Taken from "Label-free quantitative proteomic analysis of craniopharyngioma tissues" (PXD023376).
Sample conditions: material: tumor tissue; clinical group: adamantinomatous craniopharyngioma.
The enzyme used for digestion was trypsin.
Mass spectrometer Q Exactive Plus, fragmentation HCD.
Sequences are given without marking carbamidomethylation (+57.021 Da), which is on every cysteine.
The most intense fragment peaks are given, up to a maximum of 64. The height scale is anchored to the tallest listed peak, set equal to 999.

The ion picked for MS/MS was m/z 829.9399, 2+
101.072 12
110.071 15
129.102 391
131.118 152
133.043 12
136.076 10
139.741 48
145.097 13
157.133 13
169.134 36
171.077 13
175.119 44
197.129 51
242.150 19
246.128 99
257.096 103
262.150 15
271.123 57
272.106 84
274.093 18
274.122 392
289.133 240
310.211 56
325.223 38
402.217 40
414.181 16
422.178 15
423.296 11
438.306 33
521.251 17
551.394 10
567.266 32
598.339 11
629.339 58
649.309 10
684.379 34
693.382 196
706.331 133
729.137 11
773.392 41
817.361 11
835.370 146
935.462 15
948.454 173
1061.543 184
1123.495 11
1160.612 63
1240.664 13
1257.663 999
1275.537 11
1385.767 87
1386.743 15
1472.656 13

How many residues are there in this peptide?
Residues: 14.

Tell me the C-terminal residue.
R (arginine).

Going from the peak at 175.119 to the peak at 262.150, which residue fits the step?
The difference is 87.031, which corresponds to serine (S), residue mass 87.032.

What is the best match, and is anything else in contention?
ICKPVLLEGQVCSR (confident, 99%)

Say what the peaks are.
101.072: immonium Q
133.043: immonium C(cam)
169.134: int PV-CO
175.119: y1
197.129: int PV
246.128: a2
262.150: y2
274.122: b2
289.133: int CK
310.211: int PVL
325.223: int KPV
402.217: b3
422.178: y3
423.296: int PVLL
438.306: int KPVL
521.251: y4
598.339: b5
629.339: y11++
649.309: y5
684.379: y12-H2O++
693.382: y12++
706.331: y6
773.392: y13++
817.361: y7-H2O
835.370: y7
948.454: y8
1061.543: y9
1160.612: y10
1257.663: y11
1385.767: y12

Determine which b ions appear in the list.
b2, b3 and b5.

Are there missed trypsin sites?
Missed cleavages: none.

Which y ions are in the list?
y1, y2, y3, y4, y5, y6, y7, y8, y9, y10, y11, y12 and y13.